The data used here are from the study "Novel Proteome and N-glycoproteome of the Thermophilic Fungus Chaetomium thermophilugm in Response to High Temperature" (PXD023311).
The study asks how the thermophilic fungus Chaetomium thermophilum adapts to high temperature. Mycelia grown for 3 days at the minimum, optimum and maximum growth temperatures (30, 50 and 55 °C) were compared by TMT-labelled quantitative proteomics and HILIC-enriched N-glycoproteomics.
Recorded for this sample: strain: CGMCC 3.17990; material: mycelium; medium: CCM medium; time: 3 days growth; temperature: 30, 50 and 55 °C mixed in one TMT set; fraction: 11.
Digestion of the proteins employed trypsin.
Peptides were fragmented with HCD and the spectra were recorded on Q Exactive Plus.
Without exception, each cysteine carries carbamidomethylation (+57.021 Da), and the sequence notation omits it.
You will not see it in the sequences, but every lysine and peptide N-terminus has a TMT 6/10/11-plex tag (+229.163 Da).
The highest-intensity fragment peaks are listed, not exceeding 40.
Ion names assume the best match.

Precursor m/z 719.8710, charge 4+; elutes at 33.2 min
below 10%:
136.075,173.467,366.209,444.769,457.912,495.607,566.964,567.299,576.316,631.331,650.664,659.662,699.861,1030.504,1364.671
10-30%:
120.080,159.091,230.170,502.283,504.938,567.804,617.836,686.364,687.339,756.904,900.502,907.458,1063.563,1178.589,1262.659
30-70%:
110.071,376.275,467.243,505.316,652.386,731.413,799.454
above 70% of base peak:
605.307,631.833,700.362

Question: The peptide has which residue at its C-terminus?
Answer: The residue is lysine (K).

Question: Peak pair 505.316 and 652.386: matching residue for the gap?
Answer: The interval measures 147.070 and matches phenylalanine (F), residue mass 147.068.

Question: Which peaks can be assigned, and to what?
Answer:
* 110.071 = Imm-H
* 120.080 = Imm-F
* 136.075 = Imm-Y
* 159.091 = Imm-W
* 230.170 = intact tag
* 376.275 = y1
* 444.769 = b3++
* 467.243 = b7+++
* 502.283 = b4++
* 504.938 = b8+++
* 505.316 = y2
* 566.964 = b9+++
* 567.299 = b9+++ isotope
* 567.804 = b5++
* 605.307 = b10+++
* 631.833 = b6++
* 652.386 = y3
* 659.662 = b11+++
* 700.362 = b7++
* 756.904 = b8++
* 799.454 = y4
* 900.502 = y5
* 907.458 = b10++
* 1030.504 = b12-H2O++
* 1063.563 = y6
* 1178.589 = y7
* 1262.659 = b6
* 1364.671 = y8

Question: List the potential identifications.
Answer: KWDDMQHLWDYTFFEK [0.99]